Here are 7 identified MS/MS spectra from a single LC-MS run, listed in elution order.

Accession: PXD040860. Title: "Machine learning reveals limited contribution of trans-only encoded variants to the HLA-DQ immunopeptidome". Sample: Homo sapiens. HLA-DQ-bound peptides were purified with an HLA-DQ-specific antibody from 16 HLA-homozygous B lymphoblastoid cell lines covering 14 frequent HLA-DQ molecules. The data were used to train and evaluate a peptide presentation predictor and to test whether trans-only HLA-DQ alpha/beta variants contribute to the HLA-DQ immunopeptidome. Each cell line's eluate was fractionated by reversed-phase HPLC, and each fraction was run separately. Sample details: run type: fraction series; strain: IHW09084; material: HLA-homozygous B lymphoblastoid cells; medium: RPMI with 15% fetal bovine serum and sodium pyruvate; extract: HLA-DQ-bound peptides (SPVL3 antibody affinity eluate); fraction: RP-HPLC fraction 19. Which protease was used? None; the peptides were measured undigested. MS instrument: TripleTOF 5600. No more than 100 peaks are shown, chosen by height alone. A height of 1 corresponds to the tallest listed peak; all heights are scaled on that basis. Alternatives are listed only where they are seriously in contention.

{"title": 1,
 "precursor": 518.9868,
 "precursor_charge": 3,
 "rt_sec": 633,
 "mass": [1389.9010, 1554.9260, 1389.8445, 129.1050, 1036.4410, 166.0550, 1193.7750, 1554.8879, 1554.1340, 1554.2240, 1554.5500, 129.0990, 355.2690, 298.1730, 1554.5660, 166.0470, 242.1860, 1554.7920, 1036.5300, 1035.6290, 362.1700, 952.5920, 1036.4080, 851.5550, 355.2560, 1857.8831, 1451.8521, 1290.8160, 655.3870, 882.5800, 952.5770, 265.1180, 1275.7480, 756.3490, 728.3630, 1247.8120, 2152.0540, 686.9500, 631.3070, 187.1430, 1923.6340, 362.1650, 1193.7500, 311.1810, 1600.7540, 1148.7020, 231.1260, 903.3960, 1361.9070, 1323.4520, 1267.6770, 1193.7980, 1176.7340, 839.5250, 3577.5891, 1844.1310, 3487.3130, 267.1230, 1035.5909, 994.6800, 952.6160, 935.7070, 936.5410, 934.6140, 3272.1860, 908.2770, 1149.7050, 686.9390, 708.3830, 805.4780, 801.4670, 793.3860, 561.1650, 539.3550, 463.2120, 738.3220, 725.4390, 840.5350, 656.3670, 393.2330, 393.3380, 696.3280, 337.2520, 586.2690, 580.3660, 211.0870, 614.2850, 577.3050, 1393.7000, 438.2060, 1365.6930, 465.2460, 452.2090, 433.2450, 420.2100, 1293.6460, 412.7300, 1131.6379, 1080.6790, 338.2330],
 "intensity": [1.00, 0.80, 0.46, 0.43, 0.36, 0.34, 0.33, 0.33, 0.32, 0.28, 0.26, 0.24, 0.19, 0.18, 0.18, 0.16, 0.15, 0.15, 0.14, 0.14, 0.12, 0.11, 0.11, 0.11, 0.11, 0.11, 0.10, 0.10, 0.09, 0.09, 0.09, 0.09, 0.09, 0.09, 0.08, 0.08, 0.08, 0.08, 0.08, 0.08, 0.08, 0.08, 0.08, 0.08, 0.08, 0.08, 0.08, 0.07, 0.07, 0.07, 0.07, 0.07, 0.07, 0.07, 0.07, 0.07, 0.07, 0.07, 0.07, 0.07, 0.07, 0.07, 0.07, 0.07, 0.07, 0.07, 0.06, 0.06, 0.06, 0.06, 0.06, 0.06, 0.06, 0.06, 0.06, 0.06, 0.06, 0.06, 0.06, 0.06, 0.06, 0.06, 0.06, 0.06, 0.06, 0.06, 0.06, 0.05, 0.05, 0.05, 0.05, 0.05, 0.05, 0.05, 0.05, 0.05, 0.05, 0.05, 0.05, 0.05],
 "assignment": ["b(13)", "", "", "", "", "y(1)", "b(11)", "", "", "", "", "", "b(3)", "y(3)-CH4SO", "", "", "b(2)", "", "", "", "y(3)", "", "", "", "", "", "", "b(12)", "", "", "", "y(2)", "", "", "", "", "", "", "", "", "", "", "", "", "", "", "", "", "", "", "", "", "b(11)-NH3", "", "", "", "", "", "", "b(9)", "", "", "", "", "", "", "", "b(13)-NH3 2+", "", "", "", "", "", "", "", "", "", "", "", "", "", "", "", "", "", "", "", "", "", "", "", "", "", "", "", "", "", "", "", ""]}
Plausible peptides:
1) LKLLAKKAQAQPVM[+15.9949] (prob. 90%)
Chemical formula: C70H127N19O18S | Mass error: +3.8 ppm | Matched intensity: 22%

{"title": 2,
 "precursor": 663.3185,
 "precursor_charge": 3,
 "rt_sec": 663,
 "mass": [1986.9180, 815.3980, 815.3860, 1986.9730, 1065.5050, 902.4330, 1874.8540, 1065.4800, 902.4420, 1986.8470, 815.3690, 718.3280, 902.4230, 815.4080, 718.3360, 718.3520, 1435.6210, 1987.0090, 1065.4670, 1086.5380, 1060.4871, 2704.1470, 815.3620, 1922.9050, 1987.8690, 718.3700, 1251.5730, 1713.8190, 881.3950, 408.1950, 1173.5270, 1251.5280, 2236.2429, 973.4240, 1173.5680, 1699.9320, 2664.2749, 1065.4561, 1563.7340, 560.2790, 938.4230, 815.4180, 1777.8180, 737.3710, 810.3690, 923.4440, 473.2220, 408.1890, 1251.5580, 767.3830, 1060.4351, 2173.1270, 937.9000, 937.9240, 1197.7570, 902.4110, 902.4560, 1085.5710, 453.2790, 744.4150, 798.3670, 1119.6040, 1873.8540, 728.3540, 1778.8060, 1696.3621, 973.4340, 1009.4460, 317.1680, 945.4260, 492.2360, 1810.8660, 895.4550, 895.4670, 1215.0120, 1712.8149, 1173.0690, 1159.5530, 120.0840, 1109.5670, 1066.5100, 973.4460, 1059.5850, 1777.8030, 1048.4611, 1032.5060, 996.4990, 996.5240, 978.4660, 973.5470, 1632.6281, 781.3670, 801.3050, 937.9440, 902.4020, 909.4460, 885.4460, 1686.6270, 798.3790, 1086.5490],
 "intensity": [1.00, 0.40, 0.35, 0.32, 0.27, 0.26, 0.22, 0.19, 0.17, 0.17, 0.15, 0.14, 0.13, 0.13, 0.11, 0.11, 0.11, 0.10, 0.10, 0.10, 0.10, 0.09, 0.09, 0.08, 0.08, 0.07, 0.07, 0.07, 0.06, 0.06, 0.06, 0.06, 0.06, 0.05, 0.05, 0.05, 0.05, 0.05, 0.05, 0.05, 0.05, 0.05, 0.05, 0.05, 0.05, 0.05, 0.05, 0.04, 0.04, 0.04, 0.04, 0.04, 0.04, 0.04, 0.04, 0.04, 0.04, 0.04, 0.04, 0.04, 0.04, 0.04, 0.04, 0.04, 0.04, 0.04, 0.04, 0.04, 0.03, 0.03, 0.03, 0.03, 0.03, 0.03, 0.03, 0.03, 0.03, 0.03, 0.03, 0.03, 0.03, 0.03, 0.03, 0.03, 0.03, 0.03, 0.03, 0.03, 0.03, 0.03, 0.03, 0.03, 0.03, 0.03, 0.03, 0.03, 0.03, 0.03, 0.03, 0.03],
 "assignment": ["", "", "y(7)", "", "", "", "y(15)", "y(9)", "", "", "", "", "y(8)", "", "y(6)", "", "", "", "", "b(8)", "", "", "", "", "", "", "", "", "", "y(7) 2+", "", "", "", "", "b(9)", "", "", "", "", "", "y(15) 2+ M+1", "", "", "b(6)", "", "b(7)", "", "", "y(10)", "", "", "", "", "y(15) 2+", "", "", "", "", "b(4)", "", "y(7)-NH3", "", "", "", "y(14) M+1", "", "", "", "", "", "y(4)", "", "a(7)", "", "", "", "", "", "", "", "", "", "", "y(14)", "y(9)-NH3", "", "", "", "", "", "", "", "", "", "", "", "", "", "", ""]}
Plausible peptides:
1) IPKNM[+15.9949]HWYSPPERTES (prob. 99%)
Chemical formula: C88H130N24O27S | Mass error: +4.0 ppm | Matched intensity: 21%

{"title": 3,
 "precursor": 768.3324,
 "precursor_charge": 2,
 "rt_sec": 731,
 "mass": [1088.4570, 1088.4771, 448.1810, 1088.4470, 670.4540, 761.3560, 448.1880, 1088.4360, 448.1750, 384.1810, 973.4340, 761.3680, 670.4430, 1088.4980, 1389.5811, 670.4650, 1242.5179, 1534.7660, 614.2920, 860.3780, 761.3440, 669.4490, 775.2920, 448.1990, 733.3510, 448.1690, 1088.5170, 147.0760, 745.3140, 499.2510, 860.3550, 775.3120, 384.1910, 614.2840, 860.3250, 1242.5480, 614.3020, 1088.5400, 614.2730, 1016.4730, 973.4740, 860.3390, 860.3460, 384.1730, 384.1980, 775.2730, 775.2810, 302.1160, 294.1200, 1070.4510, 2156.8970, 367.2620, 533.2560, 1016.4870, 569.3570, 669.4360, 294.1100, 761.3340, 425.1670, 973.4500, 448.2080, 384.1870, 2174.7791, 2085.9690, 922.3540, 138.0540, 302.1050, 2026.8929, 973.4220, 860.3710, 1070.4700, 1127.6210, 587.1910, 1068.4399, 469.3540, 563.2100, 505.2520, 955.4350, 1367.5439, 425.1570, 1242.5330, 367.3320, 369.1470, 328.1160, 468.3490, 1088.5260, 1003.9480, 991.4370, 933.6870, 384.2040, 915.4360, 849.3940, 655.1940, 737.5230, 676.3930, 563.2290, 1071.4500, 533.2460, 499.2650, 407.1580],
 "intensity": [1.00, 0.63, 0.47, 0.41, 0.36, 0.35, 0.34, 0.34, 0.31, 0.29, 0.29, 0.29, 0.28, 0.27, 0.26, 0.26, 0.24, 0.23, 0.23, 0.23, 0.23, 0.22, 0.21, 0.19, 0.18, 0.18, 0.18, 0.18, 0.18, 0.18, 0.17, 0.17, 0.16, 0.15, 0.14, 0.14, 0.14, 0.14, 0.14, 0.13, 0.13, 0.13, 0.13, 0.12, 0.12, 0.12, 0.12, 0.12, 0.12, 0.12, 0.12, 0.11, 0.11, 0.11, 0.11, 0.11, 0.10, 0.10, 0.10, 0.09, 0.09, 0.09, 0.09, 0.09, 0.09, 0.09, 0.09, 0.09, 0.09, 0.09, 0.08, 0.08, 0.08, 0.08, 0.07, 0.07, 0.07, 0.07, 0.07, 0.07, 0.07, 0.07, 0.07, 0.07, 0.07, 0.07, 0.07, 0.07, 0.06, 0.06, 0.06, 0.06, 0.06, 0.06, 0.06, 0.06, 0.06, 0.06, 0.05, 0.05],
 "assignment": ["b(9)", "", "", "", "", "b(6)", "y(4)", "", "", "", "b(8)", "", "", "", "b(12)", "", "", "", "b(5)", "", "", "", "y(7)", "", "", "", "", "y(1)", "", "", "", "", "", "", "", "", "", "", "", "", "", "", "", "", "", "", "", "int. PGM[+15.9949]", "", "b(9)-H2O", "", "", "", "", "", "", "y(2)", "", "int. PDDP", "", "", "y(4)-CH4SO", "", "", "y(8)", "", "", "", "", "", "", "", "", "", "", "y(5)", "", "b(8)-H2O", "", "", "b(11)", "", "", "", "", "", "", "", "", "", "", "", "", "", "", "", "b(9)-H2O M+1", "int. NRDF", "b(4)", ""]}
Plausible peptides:
1) IDNRDFPDDPGM[+15.9949]Q (prob. 99%)
Chemical formula: C63H94N18O25S | Mass error: +9.4 ppm | Matched intensity: 25%

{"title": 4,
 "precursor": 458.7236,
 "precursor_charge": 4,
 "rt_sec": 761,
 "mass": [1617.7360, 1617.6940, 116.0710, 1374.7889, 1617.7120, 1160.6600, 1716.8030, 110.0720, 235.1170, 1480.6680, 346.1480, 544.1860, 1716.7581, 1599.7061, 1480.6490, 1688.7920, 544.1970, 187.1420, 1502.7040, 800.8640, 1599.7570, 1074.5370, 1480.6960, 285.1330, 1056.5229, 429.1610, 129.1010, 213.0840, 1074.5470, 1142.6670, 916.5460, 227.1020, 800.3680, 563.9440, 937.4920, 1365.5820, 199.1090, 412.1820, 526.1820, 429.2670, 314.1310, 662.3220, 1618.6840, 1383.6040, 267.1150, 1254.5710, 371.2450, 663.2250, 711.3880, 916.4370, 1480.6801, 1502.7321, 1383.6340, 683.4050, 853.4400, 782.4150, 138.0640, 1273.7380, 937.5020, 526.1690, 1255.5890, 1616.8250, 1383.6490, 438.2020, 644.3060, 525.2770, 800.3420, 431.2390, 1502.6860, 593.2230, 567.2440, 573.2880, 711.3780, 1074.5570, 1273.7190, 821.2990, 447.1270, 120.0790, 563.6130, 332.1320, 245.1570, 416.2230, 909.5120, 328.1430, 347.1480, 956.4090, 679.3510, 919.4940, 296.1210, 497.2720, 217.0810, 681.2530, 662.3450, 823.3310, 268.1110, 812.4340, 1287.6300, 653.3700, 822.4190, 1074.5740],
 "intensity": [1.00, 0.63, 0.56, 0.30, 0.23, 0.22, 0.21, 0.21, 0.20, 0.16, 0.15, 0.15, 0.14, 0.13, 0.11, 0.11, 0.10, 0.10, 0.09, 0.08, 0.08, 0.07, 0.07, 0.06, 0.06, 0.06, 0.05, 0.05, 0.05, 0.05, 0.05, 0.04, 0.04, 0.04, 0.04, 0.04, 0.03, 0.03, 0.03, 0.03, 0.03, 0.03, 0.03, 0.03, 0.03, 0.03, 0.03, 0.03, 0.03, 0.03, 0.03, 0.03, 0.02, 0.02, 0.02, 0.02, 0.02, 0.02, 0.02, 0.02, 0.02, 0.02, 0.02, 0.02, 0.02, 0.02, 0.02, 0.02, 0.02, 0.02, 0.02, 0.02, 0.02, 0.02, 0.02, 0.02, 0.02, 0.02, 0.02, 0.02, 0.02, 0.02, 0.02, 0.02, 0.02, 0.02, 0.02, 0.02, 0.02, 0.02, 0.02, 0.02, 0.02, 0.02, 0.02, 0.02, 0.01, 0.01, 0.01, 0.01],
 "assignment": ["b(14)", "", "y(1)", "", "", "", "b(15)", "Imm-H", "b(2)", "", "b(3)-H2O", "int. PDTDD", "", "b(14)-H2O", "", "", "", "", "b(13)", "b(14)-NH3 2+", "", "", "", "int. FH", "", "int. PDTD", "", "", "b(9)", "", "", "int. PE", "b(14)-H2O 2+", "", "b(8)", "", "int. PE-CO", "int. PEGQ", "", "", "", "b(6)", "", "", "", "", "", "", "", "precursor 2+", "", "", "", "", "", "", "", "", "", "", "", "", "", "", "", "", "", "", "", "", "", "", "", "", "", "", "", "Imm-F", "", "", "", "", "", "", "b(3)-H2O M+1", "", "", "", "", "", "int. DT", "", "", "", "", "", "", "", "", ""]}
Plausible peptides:
1) HPEGQLKFHPDTDDVP (prob. 90%)
Chemical formula: C81H118N22O27 | Mass error: +6.3 ppm | Matched intensity: 46%

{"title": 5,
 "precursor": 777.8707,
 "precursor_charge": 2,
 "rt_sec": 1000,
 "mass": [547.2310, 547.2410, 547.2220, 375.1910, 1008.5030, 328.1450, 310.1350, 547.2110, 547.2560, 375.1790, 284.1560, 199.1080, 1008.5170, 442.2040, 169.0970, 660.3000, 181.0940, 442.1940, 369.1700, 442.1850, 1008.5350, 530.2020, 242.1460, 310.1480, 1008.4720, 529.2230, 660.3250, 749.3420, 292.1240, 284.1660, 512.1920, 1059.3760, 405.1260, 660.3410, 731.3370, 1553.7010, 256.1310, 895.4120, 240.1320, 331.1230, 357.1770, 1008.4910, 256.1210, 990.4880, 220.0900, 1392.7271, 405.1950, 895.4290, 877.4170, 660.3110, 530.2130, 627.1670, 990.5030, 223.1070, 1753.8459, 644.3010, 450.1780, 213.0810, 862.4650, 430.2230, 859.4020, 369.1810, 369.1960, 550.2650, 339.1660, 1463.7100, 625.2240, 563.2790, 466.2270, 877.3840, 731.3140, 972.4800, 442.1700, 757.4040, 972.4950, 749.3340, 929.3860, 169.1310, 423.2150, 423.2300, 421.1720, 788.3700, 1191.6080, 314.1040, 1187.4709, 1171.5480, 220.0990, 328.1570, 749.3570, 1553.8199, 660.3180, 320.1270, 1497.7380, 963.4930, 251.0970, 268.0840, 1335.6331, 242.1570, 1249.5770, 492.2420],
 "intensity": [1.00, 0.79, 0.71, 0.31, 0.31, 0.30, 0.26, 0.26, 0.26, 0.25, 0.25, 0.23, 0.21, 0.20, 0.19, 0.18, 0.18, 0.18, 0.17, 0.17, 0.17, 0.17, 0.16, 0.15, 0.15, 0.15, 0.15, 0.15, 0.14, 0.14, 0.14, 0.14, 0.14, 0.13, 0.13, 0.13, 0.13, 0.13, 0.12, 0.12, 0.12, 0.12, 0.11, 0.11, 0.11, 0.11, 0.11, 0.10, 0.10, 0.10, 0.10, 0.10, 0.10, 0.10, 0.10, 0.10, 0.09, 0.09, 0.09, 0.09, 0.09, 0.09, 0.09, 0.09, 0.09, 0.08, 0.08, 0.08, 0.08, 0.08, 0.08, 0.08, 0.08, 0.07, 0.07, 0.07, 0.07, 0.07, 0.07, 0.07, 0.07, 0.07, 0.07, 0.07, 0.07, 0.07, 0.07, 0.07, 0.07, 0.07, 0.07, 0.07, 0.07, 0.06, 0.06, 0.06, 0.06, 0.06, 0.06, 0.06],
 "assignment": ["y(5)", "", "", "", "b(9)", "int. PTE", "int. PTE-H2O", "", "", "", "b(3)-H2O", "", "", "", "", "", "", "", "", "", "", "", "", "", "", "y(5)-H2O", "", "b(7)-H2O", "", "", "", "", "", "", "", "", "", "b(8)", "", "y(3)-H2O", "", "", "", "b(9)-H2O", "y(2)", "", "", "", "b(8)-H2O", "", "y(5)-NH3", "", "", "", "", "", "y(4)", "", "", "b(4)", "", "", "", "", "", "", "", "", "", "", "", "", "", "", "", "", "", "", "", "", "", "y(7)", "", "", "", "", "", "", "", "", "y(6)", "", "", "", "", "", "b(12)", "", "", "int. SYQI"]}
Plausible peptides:
1) STLQSSYQIPTENS (prob. 90%)
Chemical formula: C65H103N17O27 | Mass error: +3.8 ppm | Matched intensity: 25%

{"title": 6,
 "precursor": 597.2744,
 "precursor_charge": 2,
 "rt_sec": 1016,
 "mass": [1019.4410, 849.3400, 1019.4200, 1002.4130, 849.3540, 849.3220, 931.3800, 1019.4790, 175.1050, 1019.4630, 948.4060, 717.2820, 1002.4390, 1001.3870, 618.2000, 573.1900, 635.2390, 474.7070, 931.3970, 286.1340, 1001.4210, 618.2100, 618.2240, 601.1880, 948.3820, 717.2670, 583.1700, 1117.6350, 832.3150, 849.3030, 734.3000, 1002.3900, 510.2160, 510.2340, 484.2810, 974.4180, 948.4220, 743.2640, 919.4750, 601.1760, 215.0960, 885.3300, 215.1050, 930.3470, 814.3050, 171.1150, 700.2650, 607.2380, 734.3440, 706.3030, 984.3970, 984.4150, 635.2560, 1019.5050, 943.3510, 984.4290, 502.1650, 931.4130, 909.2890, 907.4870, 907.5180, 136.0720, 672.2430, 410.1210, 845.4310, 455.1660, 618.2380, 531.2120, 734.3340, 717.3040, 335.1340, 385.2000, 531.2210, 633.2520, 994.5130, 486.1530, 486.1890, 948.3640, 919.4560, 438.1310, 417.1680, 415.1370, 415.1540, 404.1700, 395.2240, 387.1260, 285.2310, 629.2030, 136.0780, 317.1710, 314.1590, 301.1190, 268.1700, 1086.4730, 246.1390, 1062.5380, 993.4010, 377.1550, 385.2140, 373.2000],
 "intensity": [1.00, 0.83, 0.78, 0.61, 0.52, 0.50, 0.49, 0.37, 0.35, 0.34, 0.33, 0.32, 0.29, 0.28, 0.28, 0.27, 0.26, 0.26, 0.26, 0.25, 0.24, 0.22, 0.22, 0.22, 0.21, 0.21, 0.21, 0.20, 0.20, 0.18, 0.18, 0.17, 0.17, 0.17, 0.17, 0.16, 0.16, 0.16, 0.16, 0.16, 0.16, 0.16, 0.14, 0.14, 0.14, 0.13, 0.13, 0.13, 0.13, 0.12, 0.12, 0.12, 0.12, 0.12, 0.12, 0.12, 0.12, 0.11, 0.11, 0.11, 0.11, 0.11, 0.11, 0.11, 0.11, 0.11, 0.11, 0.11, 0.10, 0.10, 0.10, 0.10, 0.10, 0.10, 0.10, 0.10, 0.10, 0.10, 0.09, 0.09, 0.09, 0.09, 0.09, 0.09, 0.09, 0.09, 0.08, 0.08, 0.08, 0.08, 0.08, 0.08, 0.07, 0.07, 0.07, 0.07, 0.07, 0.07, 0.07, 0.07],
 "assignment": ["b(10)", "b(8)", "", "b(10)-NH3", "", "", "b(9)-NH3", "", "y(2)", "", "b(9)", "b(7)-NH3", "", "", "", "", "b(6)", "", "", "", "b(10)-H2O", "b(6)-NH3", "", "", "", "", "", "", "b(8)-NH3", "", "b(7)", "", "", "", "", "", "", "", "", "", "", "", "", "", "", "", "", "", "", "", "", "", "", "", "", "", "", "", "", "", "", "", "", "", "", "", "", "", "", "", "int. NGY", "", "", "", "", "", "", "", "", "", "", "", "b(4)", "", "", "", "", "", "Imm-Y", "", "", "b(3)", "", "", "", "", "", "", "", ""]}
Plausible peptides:
1) ADNNGYVDVAVG (prob. 99%)
Chemical formula: C50H76N14O20 | Mass error: -1.5 ppm | Matched intensity: 29%

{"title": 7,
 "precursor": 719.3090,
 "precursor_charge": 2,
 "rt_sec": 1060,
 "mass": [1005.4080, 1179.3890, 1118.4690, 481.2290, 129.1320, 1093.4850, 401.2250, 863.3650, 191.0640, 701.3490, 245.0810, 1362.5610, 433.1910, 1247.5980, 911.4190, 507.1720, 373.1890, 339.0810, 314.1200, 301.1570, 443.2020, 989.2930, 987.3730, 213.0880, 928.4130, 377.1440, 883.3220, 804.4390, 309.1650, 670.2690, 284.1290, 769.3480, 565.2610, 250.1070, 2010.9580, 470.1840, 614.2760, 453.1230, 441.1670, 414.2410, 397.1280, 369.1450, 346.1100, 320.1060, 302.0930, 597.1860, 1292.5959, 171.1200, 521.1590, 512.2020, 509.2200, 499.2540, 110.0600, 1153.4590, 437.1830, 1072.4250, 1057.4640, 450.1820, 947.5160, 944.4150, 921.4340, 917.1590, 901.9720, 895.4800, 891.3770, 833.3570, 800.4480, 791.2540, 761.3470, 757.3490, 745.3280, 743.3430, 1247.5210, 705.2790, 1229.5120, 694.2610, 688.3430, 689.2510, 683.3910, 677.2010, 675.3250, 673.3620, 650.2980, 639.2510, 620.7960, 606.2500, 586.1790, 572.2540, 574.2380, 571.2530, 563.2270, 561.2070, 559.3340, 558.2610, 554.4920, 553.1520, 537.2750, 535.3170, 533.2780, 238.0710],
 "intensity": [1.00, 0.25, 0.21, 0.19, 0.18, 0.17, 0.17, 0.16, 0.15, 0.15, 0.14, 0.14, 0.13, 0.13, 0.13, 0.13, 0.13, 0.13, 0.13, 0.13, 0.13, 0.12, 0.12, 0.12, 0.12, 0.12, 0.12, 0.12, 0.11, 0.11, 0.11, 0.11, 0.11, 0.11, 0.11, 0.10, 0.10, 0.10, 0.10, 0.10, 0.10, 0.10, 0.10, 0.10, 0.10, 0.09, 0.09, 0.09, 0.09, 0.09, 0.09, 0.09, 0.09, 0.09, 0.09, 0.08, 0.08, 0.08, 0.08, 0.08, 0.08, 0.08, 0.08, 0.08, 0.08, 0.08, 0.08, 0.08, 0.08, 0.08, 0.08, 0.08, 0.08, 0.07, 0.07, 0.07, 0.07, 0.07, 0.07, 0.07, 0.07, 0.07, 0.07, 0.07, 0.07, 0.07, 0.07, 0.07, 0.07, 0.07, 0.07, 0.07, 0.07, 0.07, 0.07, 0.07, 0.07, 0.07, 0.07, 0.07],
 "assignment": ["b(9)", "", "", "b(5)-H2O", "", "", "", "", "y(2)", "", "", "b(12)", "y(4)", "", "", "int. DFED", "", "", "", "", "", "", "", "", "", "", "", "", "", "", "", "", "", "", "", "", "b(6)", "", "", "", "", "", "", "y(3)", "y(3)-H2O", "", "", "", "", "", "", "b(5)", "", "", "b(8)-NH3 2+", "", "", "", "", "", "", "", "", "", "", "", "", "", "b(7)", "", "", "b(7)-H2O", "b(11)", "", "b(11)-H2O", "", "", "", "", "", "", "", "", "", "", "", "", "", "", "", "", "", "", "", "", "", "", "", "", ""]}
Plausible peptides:
1) DGKPTDFEDLEDG (prob. 99%)
Chemical formula: C60H88N14O27 | Mass error: +6.3 ppm | Matched intensity: 23%